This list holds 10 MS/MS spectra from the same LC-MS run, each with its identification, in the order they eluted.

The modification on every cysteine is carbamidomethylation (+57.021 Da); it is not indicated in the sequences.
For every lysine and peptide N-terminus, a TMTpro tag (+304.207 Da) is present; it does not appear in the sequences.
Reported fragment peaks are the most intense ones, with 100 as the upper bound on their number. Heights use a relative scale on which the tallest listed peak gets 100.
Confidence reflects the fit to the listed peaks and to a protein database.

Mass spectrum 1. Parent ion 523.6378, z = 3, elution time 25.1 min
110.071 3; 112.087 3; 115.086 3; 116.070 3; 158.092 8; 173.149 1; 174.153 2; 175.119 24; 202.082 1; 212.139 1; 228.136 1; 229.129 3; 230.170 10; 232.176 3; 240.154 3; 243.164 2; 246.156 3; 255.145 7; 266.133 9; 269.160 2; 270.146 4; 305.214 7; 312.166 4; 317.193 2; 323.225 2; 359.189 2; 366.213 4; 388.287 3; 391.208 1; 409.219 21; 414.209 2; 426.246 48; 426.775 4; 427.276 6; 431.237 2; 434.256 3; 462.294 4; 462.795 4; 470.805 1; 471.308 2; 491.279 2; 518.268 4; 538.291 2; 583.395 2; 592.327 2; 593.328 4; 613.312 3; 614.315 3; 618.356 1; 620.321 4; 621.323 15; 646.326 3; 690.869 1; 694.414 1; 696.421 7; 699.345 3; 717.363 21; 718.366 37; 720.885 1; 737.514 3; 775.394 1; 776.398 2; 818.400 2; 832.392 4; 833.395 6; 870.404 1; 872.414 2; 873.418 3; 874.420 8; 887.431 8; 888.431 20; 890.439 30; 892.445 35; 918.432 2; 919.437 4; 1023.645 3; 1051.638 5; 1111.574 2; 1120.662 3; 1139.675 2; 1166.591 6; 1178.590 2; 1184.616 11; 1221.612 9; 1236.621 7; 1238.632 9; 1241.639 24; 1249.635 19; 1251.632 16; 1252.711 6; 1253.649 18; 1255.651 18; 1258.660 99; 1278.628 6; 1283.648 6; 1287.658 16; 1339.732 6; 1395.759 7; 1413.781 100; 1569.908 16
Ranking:
- KDAQSNAAR - 0.90
Mods: only the fixed ones | Calculated monoisotopic mass: 1567.8927 Da | Intensity explained: 14%
Marked peaks:
mz,ion
112.087,imm. R-NH3
158.092,y1-NH3
175.119,y1
229.129,y2-NH3
246.156,y2
305.214,whole tag
317.193,y3
359.189,y7^2+
414.209,y4-NH3
426.775,b2^2+
431.237,y4
462.294,b3^2+
462.795,b3^2+ isotope
518.268,y5
646.326,y6
717.363,y7
737.514,b1
832.392,y8
1023.645,a4
1051.638,b4
1120.662,b5-H2O
1252.711,b6

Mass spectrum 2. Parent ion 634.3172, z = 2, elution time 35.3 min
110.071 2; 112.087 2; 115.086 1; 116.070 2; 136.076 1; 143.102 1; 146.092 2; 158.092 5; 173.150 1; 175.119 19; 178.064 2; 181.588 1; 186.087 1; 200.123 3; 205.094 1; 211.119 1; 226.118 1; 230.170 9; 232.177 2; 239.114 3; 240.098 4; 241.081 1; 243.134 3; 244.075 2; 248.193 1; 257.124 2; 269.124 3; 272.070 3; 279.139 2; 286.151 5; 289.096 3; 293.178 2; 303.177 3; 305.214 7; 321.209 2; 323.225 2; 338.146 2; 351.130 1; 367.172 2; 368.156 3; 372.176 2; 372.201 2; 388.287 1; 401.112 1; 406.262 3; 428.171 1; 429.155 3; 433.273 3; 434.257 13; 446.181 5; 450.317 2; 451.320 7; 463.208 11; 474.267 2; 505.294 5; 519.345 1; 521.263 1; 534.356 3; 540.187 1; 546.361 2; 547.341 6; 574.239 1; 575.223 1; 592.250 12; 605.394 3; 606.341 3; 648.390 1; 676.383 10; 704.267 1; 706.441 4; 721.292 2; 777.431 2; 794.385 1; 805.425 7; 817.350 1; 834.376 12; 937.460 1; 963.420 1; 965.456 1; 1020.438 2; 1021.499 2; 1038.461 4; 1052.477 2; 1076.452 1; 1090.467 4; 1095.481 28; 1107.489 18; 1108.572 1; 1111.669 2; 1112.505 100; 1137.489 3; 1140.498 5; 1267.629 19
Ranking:
- ELEECQR - 0.99
Mods: only the fixed ones | Calculated monoisotopic mass: 1266.6199 Da | Intensity explained: 35%
Marked peaks:
mz,ion
112.087,imm. R-NH3
158.092,y1-NH3
175.119,y1
286.151,y2-NH3
303.177,y2
305.214,whole tag
372.176,internal LEE
406.262,a1
434.257,b1
446.181,y3-NH3
463.208,y3
519.345,a2
547.341,b2
574.239,y4-H2O
575.223,y4-NH3
592.250,y4
648.390,a3
676.383,b3
704.267,y5-NH3
721.292,y5
777.431,a4
805.425,b4
817.350,y6-NH3
834.376,y6
937.460,a5
965.456,b5
1267.629,parent

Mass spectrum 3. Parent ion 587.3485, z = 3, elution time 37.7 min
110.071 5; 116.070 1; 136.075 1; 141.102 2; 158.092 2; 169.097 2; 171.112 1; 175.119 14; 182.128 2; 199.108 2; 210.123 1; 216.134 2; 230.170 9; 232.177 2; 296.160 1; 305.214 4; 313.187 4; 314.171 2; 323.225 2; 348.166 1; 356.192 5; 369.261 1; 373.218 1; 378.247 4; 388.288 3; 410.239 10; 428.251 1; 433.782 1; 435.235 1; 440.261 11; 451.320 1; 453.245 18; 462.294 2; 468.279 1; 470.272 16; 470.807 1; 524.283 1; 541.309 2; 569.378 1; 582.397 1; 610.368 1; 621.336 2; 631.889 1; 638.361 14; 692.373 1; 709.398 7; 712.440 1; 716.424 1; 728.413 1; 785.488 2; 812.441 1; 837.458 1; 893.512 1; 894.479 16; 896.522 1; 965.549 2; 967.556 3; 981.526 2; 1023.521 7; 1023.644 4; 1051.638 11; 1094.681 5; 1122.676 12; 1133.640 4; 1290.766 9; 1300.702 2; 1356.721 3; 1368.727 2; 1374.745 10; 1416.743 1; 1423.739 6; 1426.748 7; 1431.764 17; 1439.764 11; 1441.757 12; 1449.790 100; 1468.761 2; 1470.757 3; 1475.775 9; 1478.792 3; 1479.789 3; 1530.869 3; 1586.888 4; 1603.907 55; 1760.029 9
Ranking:
- KEGQAPAPPTR - 0.99
Mods: only the fixed ones | Calculated monoisotopic mass: 1759.0238 Da | Intensity explained: 33%
Marked peaks:
mz,ion
158.092,y1-NH3
175.119,y1
296.160,internal PPT
305.214,whole tag
356.192,y3-NH3
369.261,b1^2+
373.218,y3
433.782,b2^2+
453.245,y4-NH3
462.294,b3^2+
470.272,y4
524.283,y5-NH3
541.309,y5
610.368,b6^2+
621.336,y6-NH3
638.361,y6
692.373,y7-NH3
709.398,y7
837.458,y8
894.479,y9
1023.521,y10
1023.644,a4
1051.638,b4
1094.681,a5
1122.676,b5
1290.766,b7
1760.029,parent

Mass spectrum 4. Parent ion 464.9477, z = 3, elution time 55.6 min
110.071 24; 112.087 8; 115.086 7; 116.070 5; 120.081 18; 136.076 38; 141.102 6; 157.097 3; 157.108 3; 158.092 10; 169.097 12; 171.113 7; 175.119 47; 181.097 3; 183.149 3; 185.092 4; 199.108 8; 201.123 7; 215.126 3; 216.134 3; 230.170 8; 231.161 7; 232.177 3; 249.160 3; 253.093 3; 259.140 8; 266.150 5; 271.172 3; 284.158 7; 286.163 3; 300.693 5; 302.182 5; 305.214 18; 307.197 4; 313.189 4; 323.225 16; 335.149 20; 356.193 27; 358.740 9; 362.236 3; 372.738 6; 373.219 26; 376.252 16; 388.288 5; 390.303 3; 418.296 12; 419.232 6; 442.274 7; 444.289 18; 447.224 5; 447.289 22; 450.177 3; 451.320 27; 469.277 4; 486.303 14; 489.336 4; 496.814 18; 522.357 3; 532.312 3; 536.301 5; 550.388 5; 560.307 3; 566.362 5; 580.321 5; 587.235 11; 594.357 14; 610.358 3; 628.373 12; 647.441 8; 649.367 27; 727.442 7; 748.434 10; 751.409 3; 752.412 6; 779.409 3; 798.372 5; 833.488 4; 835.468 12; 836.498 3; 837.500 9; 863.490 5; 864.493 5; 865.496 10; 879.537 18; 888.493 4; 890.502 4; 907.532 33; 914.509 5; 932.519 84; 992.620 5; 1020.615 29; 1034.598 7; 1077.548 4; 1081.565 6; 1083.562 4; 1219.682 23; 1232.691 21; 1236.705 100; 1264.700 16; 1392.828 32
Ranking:
- RPSVYLPTR - 0.99
Mods: only the fixed ones | Calculated monoisotopic mass: 1391.8210 Da | Intensity explained: 45%
Marked peaks:
mz,ion
112.087,imm. R-NH3
136.076,imm. Y
157.108,y1-H2O
158.092,y1-NH3
175.119,y1
231.161,b1^2+
259.140,y2-NH3
266.150,internal PSV-H2O
271.172,b2-NH3^2+
284.158,internal PSV
305.214,whole tag
356.193,y3-NH3
372.738,b4^2+
373.219,y3
447.224,internal PSVY
469.277,y4-NH3
486.303,y4
560.307,internal PSVYL
628.373,b3-NH3
649.367,y5
727.442,b4-NH3
748.434,y6
835.468,y7
879.537,a5
890.502,b5-NH3
907.532,b5
914.509,y8-H2O
932.519,y8
992.620,a6
1020.615,b6
1392.828,parent

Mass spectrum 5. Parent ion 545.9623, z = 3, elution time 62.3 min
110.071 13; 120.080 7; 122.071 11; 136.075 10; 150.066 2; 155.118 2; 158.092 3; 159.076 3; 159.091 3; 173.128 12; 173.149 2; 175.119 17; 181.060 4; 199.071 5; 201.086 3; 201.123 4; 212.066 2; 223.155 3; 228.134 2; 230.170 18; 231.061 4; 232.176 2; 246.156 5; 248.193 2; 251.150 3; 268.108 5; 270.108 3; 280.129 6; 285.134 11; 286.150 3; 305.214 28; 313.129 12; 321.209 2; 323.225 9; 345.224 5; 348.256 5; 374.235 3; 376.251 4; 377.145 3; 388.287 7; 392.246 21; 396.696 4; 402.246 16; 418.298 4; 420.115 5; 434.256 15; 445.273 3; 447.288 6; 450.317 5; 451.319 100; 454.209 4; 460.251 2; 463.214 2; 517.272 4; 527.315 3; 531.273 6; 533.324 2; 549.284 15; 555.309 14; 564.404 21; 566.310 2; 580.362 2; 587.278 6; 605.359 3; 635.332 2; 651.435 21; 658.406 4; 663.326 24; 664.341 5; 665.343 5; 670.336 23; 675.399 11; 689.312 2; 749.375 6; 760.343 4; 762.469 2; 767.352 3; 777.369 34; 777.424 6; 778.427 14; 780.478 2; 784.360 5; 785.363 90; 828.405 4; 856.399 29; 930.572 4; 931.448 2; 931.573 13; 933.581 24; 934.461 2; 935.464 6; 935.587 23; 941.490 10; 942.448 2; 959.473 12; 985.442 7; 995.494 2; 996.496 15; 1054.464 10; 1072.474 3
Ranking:
- SYDDAESLK - 0.99
Mods: only the fixed ones | Calculated monoisotopic mass: 1634.8649 Da | Intensity explained: 42%
Marked peaks:
mz,ion
136.075,imm. Y
305.214,whole tag
392.246,b1
451.319,y1
527.315,a2
555.309,b2
564.404,y2
651.435,y3
670.336,b3
762.469,y4-H2O
767.352,b4-H2O
780.478,y4
785.363,b4
828.405,a5
856.399,b5
985.442,b6
1054.464,b7-H2O
1072.474,b7

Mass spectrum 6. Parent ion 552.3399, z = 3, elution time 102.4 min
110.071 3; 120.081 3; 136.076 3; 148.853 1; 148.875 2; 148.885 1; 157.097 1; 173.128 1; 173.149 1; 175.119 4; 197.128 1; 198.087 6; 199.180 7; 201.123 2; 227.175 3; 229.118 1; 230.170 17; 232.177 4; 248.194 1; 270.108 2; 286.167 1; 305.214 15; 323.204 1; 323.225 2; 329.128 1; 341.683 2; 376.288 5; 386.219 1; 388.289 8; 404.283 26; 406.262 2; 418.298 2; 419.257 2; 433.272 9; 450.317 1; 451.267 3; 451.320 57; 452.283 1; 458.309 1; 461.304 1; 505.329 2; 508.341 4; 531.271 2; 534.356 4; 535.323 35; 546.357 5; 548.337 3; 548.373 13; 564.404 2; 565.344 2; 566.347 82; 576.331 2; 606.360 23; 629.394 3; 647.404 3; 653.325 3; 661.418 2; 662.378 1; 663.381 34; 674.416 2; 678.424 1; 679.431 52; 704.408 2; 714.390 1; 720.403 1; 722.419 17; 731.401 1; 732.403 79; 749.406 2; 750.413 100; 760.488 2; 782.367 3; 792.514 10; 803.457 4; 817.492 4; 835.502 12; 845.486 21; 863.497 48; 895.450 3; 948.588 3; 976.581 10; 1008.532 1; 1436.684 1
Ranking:
- VMAGSLLLDK - 0.99
Mods: only the fixed ones | Calculated monoisotopic mass: 1653.9985 Da | Intensity explained: 80%
Marked peaks:
mz,ion
173.128,internal SL-CO
199.180,internal LL-CO
201.123,internal SL
227.175,internal LL
229.118,internal LD
305.214,whole tag
376.288,a1
404.283,b1
451.320,y1
535.323,b2
548.337,y2-H2O
566.347,y2
606.360,b3
661.418,y3-H2O
663.381,b4
679.431,y3
722.419,a5
732.403,b5-H2O
750.413,b5
792.514,y4
835.502,a6
845.486,b6-H2O
863.497,b6
948.588,a7
976.581,b7

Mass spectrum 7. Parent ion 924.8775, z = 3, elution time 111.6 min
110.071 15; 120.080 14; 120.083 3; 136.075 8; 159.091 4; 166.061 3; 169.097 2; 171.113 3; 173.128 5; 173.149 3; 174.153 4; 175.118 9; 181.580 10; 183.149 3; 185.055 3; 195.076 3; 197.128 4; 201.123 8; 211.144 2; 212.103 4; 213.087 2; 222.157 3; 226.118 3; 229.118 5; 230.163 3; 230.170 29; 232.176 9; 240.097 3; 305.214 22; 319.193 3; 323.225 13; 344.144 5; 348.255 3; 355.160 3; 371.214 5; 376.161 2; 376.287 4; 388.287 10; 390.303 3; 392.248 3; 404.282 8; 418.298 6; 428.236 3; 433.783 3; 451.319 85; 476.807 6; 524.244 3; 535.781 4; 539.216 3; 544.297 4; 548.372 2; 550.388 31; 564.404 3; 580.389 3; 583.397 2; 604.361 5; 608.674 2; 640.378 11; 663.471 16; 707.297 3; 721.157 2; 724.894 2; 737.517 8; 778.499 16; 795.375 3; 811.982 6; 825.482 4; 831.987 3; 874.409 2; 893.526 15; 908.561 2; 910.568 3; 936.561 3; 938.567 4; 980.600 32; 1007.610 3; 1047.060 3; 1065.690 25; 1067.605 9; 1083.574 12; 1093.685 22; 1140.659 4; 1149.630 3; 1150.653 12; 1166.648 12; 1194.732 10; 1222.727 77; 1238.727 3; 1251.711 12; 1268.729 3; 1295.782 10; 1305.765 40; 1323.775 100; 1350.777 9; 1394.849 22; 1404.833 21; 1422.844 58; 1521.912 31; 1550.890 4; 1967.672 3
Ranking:
- KENIETVVTGSLDDLVK - 0.99
Mods: only the fixed ones | Calculated monoisotopic mass: 2771.6102 Da | Intensity explained: 67%
Marked peaks:
mz,ion
173.128,internal TV-CO
201.123,internal TV
229.118,internal LD
305.214,whole tag
344.144,internal LDD
433.783,b2^2+
451.319,y1
550.388,y2
663.471,y3
737.517,b1
778.499,y4
811.982,b9^2+
831.987,b10-NH3^2+
893.526,y5
980.600,b3
1047.060,b14-NH3^2+
1065.690,a4
1093.685,b4
1150.653,y8
1194.732,a5
1222.727,b5
1251.711,y9
1295.782,a6
1305.765,b6-H2O
1323.775,b6
1350.777,y10
1394.849,a7
1404.833,b7-H2O
1422.844,b7
1521.912,b8
1550.890,y12

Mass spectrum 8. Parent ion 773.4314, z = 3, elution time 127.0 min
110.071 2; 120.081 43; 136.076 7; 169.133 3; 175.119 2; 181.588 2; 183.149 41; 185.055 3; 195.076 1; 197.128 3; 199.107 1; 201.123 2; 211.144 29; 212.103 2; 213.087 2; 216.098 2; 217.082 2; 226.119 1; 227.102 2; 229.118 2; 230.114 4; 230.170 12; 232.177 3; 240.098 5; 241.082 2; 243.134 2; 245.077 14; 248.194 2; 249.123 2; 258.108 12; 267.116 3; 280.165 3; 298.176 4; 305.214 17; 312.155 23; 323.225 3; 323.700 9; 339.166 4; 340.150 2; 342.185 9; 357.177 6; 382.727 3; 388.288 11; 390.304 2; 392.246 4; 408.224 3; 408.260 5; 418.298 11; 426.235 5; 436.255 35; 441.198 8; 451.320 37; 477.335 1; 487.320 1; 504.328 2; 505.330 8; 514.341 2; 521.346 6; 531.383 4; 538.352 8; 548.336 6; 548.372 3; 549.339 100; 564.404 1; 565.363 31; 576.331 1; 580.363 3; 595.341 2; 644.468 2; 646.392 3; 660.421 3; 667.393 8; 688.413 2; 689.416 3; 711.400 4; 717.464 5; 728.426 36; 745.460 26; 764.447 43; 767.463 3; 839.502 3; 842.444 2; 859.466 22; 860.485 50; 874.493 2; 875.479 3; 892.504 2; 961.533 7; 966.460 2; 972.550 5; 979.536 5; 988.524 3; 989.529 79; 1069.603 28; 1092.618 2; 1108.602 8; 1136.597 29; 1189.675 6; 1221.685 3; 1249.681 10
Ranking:
- MLPVDEFLPIMYNK - 0.99
Mods: only the fixed ones | Calculated monoisotopic mass: 2317.2711 Da | Intensity explained: 73%
Marked peaks:
mz,ion
120.081,imm. F
136.076,imm. Y
169.133,internal PV-CO
183.149,internal LP-CO
197.128,internal PV
211.144,internal LP
217.082,internal DE-CO
245.077,internal DE
305.214,whole tag
312.155,internal PVD
342.185,internal PIM
408.260,a1
436.255,b1
441.198,internal PVDE
451.320,y1
521.346,a2
548.336,y2-NH3
549.339,b2
565.363,y2
646.392,b3
711.400,y3-NH3
717.464,a4
728.426,y3
745.460,b4
842.444,y4-NH3
859.466,y4
860.485,b5
961.533,a6
972.550,y5
989.529,b6
1069.603,y6
1108.602,a7
1136.597,b7
1221.685,a8
1249.681,b8

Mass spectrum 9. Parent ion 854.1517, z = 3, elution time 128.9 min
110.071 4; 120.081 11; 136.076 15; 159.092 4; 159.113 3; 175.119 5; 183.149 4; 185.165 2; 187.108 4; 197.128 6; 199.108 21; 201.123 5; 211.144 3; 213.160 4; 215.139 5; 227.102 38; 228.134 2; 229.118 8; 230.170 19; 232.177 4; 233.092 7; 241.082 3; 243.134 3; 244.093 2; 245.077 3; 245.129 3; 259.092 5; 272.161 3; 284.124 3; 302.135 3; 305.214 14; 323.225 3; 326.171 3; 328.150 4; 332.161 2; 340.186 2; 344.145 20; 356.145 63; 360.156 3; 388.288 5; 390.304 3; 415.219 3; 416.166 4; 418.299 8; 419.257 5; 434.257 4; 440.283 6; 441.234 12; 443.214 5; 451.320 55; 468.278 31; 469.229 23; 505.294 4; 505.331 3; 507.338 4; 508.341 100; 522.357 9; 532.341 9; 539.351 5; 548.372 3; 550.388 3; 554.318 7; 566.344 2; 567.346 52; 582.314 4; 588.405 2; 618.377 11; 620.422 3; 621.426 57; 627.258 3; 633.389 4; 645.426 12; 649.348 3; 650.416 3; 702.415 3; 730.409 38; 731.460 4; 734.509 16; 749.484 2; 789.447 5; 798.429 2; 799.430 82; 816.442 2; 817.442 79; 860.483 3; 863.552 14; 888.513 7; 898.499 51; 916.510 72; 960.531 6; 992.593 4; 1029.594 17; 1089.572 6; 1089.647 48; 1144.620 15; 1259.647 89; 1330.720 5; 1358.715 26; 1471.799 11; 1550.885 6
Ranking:
- YVYSVLDDVIPEEILGK - 0.99
Mods: only the fixed ones | Calculated monoisotopic mass: 2559.4333 Da | Intensity explained: 82%
Marked peaks:
mz,ion
136.076,imm. Y
159.113,internal SV-CO
183.149,internal IP-CO
185.165,internal VL-CO
187.108,internal SV
199.108,internal PE-CO
201.123,internal LD-CO
211.144,internal IP
213.160,internal VL
215.139,internal EI-CO
227.102,internal PE
229.118,internal LD
241.082,internal EE-H2O
243.134,internal EI
259.092,internal EE
305.214,whole tag
340.186,internal IPE
344.145,internal LDD
356.145,internal PEE
415.219,internal SVLD
440.283,a1
443.214,internal VLDD
451.320,y1
468.278,b1
469.229,internal IPEE
508.341,y2
539.351,a2
567.346,b2
582.314,internal PEEIL
621.426,y3
702.415,a3
730.409,b3
734.509,y4
789.447,a4
799.430,b4-H2O
817.442,b4
863.552,y5
888.513,a5
898.499,b5-H2O
916.510,b5
992.593,y6
1029.594,b6
1089.647,y7
1144.620,b7
1259.647,b8
1330.720,a9
1358.715,b9
1471.799,b10

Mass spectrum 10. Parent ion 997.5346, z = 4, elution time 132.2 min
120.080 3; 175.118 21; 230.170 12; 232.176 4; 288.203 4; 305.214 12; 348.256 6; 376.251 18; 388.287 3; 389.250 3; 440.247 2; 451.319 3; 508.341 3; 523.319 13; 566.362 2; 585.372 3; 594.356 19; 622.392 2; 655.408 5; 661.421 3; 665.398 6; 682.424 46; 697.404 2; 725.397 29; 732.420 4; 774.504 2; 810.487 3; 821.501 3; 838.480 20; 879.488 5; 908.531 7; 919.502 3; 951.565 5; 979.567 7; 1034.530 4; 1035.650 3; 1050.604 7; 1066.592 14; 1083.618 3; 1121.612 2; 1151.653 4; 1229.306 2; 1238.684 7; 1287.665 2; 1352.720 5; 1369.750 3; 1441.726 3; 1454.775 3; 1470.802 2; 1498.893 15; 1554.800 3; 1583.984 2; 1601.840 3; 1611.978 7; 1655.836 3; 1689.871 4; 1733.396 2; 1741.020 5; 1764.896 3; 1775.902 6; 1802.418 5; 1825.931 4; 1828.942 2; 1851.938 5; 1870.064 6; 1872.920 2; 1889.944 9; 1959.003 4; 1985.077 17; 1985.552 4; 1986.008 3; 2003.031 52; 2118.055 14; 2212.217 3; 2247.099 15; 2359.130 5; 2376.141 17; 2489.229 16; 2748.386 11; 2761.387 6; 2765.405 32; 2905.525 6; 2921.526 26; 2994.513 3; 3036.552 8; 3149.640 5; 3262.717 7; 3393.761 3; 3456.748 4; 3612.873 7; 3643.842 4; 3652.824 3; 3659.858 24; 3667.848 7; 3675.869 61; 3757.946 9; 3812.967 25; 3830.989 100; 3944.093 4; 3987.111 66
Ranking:
- AFAMIIDKLEEDINSSMTNSTAASRPPVTLR - 0.99
Mods: only the fixed ones | Calculated monoisotopic mass: 3986.1102 Da | Intensity explained: 58%
Marked peaks:
mz,ion
120.080,imm. F
175.118,y1
288.203,y2
305.214,whole tag
348.256,a1
376.251,b1
389.250,y3
523.319,b2
566.362,a3
585.372,y5
594.356,b3
661.421,internal IDK
665.398,y6-NH3
682.424,y6
697.404,a4
725.397,b4
774.504,internal IIDK
810.487,a5
821.501,y7-NH3
838.480,b5
908.531,y8-NH3
951.565,b6
979.567,y9-NH3
1050.604,y10-NH3
1066.592,b7
1151.653,y11-NH3
1238.684,y12-NH3
1352.720,y13-NH3
1369.750,y13
1470.802,y14
1498.893,b8
1583.984,a9
1601.840,y15
1611.978,b9
1741.020,b10
1775.902,y17
1870.064,b11
1872.920,y18-NH3
1889.944,y18
1985.077,b12
1986.008,y19-NH3
2003.031,y19
2118.055,y20
2212.217,b14
2247.099,y21
2359.130,y22-NH3
2376.141,y22
2489.229,y23
2921.526,y24
3036.552,y25
3262.717,y27
3393.761,y28
3987.111,parent

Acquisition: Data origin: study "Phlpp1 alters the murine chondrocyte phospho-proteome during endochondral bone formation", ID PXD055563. Source species: Mus musculus. Conditions of this sample: material: chondrocytes; extract: total protein (unenriched); fraction: 06. Protease used: trypsin. Spectra were acquired on Orbitrap Fusion Lumos.